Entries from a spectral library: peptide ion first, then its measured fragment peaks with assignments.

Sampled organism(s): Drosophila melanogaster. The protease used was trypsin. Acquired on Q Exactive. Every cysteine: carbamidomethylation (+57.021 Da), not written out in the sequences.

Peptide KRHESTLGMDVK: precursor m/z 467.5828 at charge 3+
842.437 [6]
763.409 [82] "y7"
737.363 [7]
721.372 [8] "b6-H2O"
695.370 [7]
692.373 [31]
675.345 [19]
662.353 [21] "y6"
578.282 [35] "b10^2+"
569.776 [9] "b10-NH3^2+"
564.314 [69]
558.296 [19]
549.268 [39] "y5"
530.305 [7]
520.771 [8] "b9^2+"
462.230 [6]
461.909 [6] "prec-NH3^3+"
455.246 [6] "b8^2+"
426.736 [6] "b7^2+"
417.732 [7] "b7-H2O^2+"
417.247 [22]
417.187 [8]
412.740 [20]
370.195 [11] "b6^2+"
352.185 [7]
337.687 [6]
320.161 [11]
319.673 [6] "b5^2+"
304.159 [7]
304.096 [11] "GMD internal"
296.960 [9]
276.156 [7] "b4^2+"
263.138 [66]
246.181 [83] "y2"
239.057 [7]
237.062 [26]
228.171 [6] "y2-H2O"
224.995 [7]
223.965 [6]
211.635 [5] "b3^2+"
211.009 [21]
210.025 [41]
200.103 [19]
187.145 [7]
178.053 [7]
175.119 [33]
171.113 [46]
160.043 [8]
159.113 [6]
157.133 [6]
147.113 [61] "y1"
143.118 [100]
136.076 [5]
134.993 [6]
130.086 [38] "y1-NH3"
129.102 [69] "y1-H2O"
120.081 [65]
116.983 [5]
110.072 [42] "imm H"
102.055 [9] "imm E"
96.942 [9]
Assignment confidence: very high

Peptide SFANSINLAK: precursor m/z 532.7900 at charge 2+
849.452 [9]
830.472 [35] "y8"
813.448 [4] "y8-NH3"
759.437 [16] "y7"
677.365 [9]
676.362 [4]
645.393 [10] "y6"
643.342 [5]
523.778 [4]
514.301 [3]
445.277 [12] "y4"
417.245 [4]
397.209 [4]
369.727 [5]
299.061 [9]
246.157 [4]
239.095 [35]
235.107 [31] "b2"
234.145 [4]
228.134 [4] "IN internal"
226.119 [4]
225.042 [17]
223.107 [4]
221.084 [9]
218.150 [5] "y2"
215.138 [10]
212.040 [4]
212.021 [14]
211.010 [4]
210.025 [79]
207.112 [100] "a2"
201.123 [9] "y2-NH3"
187.144 [27]
185.165 [4]
183.113 [3]
178.053 [17]
176.020 [3]
175.119 [17]
167.055 [5]
160.042 [4]
159.076 [9]
157.134 [4]
152.984 [5]
150.988 [14]
147.113 [29] "y1"
141.066 [4]
136.076 [29]
130.086 [16] "y1-NH3"
129.102 [59] "y1-H2O"
123.988 [4]
120.081 [43] "imm F"
110.071 [18]
104.053 [5]
102.055 [10]
101.071 [11]
96.933 [6]
92.017 [8]
88.040 [3]
87.056 [5] "imm N"
86.097 [92] "imm L/I"
85.011 [10]
84.081 [35] "imm K-NH3"
84.045 [11]
74.061 [5]
Assignment confidence: very high

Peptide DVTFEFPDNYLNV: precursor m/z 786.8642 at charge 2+
1228.514 [14] "b10"
1065.447 [8] "b9"
1014.418 [9]
981.463 [16] "y8"
913.368 [6]
865.372 [10]
834.399 [27] "y7"
817.371 [9] "y7-NH3"
750.343 [8]
748.291 [8]
739.327 [14] "b6"
722.341 [8]
721.316 [12] "b6-H2O"
718.303 [28]
717.319 [15] "PDNYLN internal"
701.277 [8]
700.291 [12]
637.260 [18]
609.264 [10]
603.277 [26] "PDNYL internal"
592.258 [26] "b5"
586.250 [14]
575.282 [20]
574.248 [15] "b5-H2O"
564.265 [7] "a5"
558.254 [10]
525.232 [7] "TFEF internal"
493.192 [8]
490.192 [52] "PDNY internal"
474.198 [9] "FPDN internal"
473.161 [7]
463.216 [11] "b4"
462.197 [33]
445.209 [30] "b4-H2O"
424.185 [8] "FEF internal"
392.140 [8]
391.197 [10] "NYL internal"
378.165 [31] "TFE internal"
360.154 [9] "FPD internal"
345.212 [6] "y3"
327.129 [43] "PDN internal"
316.149 [40] "b3"
299.137 [7]
298.139 [58] "b3-H2O"
282.180 [6]
278.113 [7] "NY internal"
277.118 [25] "FE internal"
249.122 [35] "TF internal"
232.128 [59] "y2"
231.112 [9] "TF-H2O internal"
228.134 [16] "LN internal"
221.128 [29] "TF-CO internal"
215.102 [100] "b2"
214.118 [8] "y2-H2O"
213.086 [9] "PD internal"
198.075 [33]
187.107 [72] "a2"
186.123 [15]
173.092 [17]
152.070 [12]
136.075 [53] "imm Y"
127.086 [7]
120.080 [29] "imm F"
118.086 [7] "y1"
Assignment confidence: very high